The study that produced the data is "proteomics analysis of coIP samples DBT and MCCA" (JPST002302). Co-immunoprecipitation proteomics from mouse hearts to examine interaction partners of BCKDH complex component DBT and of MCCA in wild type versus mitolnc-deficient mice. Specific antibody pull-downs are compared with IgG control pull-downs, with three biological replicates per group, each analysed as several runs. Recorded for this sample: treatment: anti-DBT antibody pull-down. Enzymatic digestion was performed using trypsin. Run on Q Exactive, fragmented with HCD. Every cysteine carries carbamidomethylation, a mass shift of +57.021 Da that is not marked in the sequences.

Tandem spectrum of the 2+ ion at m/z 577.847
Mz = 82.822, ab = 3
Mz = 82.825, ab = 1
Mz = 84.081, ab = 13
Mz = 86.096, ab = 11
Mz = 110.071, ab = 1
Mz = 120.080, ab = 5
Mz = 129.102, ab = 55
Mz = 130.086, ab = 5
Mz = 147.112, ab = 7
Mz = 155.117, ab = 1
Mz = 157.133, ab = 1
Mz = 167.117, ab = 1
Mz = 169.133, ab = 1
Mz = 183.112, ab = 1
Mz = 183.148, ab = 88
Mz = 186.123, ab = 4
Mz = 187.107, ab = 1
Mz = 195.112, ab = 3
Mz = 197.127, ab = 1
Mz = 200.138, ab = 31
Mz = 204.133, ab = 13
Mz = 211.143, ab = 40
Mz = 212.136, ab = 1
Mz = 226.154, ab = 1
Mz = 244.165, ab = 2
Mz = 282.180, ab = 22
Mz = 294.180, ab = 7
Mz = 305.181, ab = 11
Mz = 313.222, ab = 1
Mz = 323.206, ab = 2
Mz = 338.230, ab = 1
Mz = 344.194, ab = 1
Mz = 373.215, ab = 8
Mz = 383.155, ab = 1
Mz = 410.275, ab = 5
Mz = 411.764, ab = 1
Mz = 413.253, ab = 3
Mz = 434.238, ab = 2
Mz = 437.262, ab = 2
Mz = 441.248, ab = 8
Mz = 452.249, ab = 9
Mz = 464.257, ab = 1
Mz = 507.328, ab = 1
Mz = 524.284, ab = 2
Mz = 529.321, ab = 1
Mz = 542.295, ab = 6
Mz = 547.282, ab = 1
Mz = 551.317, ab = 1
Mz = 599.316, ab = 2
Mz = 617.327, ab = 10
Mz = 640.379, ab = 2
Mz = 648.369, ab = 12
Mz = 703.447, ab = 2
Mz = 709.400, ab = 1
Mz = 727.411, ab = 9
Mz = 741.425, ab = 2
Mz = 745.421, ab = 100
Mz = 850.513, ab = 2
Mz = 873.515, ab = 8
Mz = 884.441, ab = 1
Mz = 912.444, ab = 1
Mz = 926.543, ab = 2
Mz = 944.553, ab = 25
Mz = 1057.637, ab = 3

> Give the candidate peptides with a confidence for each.
- PIAKPPVFTGK - 0.99

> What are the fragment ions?
y7 at 745.42; a2 at 183.15; y1-H2O at 129.10; b2 at 211.14; int(AK) at 200.14; y9 at 944.55; b3 at 282.18; K-NH3 immonium at 84.08; y2 at 204.13; y6 at 648.37; y3 at 305.18; L/I immonium at 86.10; y7-H2O at 727.41; y4 at 452.25; y8 at 873.52; int(PPVF) at 441.25; y7++ at 373.22; b6-NH3++ at 294.18; y1 at 147.11; int(PPVFT) at 542.30; b4 at 410.28; F immonium at 120.08; y1-NH3 at 130.09; y2-H2O at 186.12; y10 at 1057.64; int(PP) at 195.11; int(PPVFTG) at 599.32; y8++ at 437.26; b8 at 850.51; int(KPP) at 323.21; b7 at 703.45; y9-H2O at 926.54; y4-H2O at 434.24; y5 at 551.32; int(PV) at 197.13; int(PVF) at 344.19; y10++ at 529.32; b5 at 507.33; int(IAK) at 313.22; int(PP-CO) at 167.12; y2-NH3 at 187.11; int(PV-CO) at 169.13; int(KP) at 226.15

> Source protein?
Lipoamide acyltransferase component of branched-chain alpha-keto acid dehydrogenase complex, mitochondrial (Dbt, P53395), residues 240 to 250.

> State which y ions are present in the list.
y1, y2, y3, y4, y5, y6, y7, y8, y9 and y10.